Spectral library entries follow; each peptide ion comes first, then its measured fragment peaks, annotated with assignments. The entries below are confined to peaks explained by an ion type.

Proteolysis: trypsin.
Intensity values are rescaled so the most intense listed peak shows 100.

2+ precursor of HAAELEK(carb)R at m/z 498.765
158.093 7 y1-NH3
175.119 35 y1
181.109 72 a2
209.104 100 b2
262.129 20 b3-H2O
280.141 5 b3
329.195 6 y2-NH3
346.220 8 y2
409.183 7 b4
489.757 4 precursor-H2O^2+
490.257 8 precursor-NH3^2+
588.345 6 y4
651.304 7 b6
700.360 3 y5-NH3
771.400 24 y6-NH3
788.424 14 y6
842.434 26 y7-NH3
859.465 13 y7
Probability correct: 0.90